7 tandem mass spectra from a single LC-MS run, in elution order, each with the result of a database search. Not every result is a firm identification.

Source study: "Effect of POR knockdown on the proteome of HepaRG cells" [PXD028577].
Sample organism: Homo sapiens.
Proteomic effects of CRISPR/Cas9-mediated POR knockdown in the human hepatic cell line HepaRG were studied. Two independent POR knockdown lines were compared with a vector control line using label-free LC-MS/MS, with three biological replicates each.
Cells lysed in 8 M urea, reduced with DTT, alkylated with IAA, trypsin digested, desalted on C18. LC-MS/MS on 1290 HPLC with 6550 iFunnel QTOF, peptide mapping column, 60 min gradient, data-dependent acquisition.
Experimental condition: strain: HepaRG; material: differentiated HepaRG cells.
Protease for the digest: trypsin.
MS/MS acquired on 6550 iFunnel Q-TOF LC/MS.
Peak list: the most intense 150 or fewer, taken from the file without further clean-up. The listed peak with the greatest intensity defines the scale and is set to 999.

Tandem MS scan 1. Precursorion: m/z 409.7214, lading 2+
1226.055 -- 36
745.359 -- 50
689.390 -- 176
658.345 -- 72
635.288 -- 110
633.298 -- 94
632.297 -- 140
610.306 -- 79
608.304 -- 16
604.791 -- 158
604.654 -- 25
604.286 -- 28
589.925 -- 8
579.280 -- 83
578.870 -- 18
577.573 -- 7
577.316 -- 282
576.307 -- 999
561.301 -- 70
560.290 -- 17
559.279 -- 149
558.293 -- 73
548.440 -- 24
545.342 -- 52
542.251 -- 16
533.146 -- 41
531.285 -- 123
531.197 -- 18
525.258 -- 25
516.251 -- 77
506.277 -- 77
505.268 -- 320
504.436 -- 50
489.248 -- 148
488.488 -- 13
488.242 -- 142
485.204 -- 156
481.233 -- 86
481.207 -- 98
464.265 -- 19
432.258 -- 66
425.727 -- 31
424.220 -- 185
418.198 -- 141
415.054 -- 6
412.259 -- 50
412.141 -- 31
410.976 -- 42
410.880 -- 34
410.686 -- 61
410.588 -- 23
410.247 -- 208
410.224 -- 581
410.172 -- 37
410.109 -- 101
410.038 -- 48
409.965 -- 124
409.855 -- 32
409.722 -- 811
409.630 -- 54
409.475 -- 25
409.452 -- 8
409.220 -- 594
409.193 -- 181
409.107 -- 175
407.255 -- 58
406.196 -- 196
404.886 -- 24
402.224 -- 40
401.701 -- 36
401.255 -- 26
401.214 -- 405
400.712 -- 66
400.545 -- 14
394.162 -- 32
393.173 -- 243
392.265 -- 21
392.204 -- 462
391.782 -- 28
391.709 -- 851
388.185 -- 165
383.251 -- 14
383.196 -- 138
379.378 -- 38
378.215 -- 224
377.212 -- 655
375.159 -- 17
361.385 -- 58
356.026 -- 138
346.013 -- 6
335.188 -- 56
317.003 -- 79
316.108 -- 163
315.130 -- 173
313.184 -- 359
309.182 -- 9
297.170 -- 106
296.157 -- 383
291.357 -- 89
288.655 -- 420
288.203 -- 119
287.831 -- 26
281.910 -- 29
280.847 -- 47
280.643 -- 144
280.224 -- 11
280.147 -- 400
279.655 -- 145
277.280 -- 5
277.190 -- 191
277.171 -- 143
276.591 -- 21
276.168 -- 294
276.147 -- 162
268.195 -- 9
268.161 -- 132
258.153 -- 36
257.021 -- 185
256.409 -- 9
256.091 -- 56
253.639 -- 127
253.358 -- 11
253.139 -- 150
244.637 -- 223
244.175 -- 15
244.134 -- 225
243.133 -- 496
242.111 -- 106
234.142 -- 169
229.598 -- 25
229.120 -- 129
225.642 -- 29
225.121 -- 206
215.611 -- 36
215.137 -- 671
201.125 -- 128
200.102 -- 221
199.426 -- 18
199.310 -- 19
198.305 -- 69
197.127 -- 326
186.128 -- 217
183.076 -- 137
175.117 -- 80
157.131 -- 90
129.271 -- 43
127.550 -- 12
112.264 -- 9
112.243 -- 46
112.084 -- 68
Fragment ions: 576.31 [y_5], 409.72 [prec(2+)], 215.14 [a_2], 377.21 [y_3], 243.13 [b_2], 288.66 [y_5(2+)], 280.15 [y_5-NH3(2+)], 296.16 [b_3-H2O], 313.18 [int. LAQ], 505.27 [y_4], 276.17 [y_2], 577.32 [y_5+i], 378.22 [y_3+i], 200.10 [int. AQ], 225.12 [b_2-H2O], 424.22 [b_4-H2O], 689.39 [y_6], 253.14 [y_4(2+)], 559.28 [y_5-NH3], 279.66 [y_5-H2O(2+)], 488.24 [y_4-NH3], 175.12 [y_1], 558.29 [y_5-H2O], 400.71 [prec-H2O(2+)], 258.15 [y_2-H2O], 525.26 [b_5-H2O]
Assignment: ELAQTTR
Probability correct: 0.99
Mods: none | Explained intensity: 40% | Cleavages seen: 6 of 6 | Protein match: T-complex protein 1 subunit theta (CCT8, P50990)

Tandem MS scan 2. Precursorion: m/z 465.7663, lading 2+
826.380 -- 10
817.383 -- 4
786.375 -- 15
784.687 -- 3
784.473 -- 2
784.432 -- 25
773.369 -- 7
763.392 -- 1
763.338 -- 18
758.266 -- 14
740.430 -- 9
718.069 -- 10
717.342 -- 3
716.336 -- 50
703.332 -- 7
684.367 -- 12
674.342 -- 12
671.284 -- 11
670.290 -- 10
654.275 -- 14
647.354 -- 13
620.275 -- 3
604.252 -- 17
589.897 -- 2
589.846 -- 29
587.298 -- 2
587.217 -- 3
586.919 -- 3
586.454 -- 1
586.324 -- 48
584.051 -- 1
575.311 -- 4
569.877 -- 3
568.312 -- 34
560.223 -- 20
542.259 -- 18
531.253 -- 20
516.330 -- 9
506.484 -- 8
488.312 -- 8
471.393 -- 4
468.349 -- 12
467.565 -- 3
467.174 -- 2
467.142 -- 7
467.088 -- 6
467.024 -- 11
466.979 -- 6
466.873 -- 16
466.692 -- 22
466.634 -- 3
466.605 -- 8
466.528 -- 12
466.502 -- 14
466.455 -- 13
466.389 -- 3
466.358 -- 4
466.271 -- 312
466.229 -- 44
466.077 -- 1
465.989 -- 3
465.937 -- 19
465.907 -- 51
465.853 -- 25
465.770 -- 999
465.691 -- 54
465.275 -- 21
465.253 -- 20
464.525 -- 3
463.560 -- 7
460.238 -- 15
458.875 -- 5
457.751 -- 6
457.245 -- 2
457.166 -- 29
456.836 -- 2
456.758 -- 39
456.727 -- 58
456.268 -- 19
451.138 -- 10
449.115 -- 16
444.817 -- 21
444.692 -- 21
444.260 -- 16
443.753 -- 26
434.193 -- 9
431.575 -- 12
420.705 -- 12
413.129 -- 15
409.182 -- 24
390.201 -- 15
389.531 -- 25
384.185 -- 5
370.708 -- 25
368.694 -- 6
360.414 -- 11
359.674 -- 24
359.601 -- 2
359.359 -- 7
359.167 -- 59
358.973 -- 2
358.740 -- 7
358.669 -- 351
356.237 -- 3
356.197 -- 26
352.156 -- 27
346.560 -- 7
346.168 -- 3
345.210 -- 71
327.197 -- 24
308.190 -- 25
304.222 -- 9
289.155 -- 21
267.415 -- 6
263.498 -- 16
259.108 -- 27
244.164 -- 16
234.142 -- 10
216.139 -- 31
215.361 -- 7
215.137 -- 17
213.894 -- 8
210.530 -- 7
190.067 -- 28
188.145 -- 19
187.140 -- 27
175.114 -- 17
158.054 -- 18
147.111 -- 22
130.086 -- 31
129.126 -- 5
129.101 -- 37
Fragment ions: 345.21 [y_3], 586.32 [b_5], 456.76 [prec-H2O(2+)], 129.10 [y_1-H2O], 568.31 [b_5-H2O], 130.09 [y_1-NH3], 784.43 [b_7], 327.20 [y_3-H2O], 147.11 [y_1], 244.16 [y_2], 457.25 [prec-NH3(2+)]
Assignment: KAKEETPK
Probability correct: 0.75

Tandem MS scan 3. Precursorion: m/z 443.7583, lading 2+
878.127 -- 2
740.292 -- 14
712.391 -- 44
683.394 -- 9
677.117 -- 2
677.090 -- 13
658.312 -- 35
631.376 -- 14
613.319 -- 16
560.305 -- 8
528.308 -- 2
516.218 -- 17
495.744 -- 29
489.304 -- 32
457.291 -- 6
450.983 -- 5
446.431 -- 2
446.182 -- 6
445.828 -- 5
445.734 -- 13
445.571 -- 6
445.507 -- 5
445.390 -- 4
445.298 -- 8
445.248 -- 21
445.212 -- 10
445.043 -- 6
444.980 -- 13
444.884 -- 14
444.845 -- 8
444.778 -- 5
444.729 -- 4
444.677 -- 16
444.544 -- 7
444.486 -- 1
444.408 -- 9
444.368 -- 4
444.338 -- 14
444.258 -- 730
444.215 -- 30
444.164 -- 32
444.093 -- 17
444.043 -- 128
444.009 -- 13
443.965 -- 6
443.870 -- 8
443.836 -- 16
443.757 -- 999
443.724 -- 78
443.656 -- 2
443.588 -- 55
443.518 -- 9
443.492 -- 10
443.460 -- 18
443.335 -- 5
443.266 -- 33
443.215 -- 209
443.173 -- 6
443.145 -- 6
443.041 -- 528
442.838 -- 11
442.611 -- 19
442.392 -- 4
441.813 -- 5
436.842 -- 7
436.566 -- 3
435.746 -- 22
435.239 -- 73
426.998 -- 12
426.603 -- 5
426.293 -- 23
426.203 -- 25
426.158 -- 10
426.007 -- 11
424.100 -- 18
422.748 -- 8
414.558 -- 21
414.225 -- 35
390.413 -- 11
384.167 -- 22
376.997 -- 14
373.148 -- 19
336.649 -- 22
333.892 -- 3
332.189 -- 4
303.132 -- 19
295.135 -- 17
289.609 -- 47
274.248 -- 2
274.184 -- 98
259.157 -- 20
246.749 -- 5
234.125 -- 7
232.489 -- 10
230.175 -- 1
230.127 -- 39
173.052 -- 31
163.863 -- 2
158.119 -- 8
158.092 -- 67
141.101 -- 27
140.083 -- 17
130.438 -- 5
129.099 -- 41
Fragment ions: -
Assignment: no reliable match

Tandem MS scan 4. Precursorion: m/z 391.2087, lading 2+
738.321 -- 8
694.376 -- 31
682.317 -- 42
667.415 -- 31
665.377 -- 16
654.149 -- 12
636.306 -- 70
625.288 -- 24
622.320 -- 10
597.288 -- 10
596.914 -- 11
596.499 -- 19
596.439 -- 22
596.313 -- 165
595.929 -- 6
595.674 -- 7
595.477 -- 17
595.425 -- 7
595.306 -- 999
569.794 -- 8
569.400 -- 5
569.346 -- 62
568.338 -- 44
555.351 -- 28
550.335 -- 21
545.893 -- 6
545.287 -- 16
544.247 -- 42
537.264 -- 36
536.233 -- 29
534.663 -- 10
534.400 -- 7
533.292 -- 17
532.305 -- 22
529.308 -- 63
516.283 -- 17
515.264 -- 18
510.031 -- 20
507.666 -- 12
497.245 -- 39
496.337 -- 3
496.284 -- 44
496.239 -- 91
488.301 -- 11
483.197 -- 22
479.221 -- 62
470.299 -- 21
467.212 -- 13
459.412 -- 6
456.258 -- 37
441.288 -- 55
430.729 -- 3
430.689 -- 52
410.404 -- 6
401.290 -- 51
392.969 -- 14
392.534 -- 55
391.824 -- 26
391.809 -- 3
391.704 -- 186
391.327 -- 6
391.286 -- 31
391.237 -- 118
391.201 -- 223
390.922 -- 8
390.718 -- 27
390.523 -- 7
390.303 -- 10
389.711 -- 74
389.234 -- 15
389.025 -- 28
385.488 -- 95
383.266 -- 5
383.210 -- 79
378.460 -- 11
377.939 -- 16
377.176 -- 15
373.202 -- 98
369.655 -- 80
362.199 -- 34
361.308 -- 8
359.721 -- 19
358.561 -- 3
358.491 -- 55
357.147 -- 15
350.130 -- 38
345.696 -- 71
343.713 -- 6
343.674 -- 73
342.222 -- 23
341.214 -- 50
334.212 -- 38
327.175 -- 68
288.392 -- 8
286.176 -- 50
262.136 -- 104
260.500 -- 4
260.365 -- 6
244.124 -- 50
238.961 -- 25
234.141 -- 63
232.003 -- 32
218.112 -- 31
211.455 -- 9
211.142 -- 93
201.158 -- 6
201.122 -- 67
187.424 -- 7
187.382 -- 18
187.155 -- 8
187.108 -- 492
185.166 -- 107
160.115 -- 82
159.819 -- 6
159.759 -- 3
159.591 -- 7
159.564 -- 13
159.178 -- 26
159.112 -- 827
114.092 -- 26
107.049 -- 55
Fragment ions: 595.31 [y_5], 159.11 [a_2], 187.11 [b_2], 262.14 [y_2], 373.20 [b_4], 496.24 [y_4], 479.22 [y_4-NH3], 244.12 [y_2-H2O], 286.18 [b_3], 497.25 [y_4+i], 694.38 [y_6]
Assignment: SVVSFDK
Probability correct: 0.45

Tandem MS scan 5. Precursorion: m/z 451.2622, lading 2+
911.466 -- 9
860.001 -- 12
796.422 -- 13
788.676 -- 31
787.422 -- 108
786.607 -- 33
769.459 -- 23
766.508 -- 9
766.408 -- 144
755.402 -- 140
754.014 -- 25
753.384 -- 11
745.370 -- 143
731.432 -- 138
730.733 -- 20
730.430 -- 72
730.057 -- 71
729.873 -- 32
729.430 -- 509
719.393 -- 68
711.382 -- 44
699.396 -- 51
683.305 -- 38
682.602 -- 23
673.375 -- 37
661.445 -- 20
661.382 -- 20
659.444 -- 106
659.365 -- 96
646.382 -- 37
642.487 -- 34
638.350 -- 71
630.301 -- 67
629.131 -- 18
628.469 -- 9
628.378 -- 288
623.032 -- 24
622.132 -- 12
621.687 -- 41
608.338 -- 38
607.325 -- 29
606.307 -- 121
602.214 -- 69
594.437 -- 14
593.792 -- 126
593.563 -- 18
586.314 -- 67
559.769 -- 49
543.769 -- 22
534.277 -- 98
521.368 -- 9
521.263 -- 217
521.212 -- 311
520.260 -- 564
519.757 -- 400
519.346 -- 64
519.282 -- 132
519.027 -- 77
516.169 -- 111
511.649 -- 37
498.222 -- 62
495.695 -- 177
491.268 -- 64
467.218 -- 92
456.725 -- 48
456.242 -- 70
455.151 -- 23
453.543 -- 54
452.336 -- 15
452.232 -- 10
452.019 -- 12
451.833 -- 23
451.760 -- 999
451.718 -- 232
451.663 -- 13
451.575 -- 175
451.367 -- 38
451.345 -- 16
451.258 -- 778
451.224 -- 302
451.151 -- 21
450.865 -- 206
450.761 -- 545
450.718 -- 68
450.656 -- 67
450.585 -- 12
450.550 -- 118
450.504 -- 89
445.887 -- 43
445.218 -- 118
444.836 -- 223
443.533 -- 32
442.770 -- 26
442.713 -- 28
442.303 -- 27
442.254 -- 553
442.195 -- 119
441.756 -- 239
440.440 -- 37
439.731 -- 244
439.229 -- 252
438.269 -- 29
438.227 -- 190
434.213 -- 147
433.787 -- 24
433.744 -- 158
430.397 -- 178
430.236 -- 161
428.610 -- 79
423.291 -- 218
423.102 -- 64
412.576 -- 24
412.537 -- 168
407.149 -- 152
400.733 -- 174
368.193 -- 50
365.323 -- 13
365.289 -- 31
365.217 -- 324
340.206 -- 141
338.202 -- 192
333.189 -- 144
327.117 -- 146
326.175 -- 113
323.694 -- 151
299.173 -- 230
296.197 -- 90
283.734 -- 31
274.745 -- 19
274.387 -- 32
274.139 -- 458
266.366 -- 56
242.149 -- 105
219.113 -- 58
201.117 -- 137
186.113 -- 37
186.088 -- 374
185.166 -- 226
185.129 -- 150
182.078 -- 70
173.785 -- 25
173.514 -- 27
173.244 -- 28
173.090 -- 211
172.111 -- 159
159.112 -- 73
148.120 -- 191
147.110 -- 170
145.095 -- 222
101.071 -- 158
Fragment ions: -
Assignment: not identified

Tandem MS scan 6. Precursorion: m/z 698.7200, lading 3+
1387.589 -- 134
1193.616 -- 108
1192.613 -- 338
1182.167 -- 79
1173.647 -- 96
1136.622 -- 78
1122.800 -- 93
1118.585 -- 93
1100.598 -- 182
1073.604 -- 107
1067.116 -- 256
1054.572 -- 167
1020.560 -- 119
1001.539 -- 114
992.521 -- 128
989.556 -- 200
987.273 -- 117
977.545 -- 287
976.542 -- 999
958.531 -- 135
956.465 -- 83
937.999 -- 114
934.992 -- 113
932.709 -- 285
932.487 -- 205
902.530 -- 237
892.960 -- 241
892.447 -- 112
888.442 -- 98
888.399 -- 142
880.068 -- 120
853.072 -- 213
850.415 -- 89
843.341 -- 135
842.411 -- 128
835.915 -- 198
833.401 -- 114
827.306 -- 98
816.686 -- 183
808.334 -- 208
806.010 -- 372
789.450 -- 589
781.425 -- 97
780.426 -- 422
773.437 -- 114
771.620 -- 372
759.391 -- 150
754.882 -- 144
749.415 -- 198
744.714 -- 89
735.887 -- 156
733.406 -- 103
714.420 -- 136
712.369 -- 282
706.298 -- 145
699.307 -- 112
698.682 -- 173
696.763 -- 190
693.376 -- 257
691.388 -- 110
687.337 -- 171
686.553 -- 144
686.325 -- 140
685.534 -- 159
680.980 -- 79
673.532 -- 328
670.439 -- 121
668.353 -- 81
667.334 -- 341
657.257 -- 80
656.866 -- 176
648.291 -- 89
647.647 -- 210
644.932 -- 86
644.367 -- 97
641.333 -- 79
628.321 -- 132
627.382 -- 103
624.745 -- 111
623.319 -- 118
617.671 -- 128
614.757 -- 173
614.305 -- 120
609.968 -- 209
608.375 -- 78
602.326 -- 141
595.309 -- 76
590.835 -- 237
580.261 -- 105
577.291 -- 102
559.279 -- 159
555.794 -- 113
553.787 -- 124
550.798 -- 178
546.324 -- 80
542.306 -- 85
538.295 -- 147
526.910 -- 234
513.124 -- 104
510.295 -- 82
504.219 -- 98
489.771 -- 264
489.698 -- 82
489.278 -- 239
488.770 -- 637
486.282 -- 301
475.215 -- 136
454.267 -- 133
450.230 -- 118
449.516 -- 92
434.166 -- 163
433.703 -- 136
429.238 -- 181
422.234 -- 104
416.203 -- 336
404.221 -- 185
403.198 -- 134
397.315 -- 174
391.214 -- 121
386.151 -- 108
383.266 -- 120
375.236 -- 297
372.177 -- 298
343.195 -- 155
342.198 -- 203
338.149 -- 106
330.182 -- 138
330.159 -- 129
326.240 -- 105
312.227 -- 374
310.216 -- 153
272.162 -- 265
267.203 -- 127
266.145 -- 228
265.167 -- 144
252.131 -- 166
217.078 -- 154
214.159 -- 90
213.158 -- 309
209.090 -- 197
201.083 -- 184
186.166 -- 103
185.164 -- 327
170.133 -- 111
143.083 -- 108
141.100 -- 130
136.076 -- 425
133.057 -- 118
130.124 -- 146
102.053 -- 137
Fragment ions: 976.54 [y_8], 488.77 [y_8(2+)], 789.45 [b_8], 136.08 [imm. Y], 780.43 [y_6], 312.23 [b_3], 667.33 [y_5], 1192.61 [y_10], 185.16 [a_2], 213.16 [b_2], 375.24 [y_3], 977.55 [y_8+i], 902.53 [b_9], 932.49 [y_17-H2O(2+)], 342.20 [int. VLE], 989.56 [b_10], 1100.60 [b_11-H2O], 538.30 [y_4], 754.88 [y_13-NH3(2+)], 102.05 [imm. E], 958.53 [y_8-H2O], 383.27 [int. LVLG], 1193.62 [y_10+i], 326.24 [int. LVL], 186.17 [a_2+i], 781.43 [y_6+i], 1118.59 [b_11], 214.16 [b_2+i], 608.38 [b_7-H2O]
Assignment: VLVLGSGYISEPVLEYLSR
Probability correct: 0.99
Mods: none | Explained intensity: 30% | Cleavages seen: 10 of 18 | Protein match: Alpha-aminoadipic semialdehyde synthase, mitochondrial (AASS, Q9UDR5)

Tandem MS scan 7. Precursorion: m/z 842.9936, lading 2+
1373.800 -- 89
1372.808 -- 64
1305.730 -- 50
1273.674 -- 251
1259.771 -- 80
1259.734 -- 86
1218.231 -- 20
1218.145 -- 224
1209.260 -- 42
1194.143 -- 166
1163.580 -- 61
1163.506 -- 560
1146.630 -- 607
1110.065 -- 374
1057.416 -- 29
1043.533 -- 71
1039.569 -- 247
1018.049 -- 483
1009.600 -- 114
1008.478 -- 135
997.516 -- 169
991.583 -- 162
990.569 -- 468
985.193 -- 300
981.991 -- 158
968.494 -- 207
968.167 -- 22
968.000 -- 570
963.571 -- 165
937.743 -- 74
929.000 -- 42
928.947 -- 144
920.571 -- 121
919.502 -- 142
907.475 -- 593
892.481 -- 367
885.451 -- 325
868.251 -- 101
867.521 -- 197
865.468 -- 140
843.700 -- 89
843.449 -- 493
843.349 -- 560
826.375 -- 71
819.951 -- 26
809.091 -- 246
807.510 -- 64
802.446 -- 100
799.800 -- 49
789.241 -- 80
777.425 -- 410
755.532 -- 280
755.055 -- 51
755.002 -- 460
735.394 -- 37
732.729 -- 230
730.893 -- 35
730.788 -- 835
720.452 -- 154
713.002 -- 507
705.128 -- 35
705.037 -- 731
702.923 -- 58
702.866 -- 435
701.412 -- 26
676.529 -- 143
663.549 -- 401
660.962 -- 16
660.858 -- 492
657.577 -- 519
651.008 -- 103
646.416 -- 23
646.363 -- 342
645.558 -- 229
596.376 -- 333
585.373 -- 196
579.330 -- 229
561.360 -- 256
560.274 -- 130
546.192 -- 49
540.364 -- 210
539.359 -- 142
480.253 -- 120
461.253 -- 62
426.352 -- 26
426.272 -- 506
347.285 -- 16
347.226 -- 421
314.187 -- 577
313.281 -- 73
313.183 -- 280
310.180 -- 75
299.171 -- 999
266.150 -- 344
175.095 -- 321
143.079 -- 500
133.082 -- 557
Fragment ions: -
Assignment: none found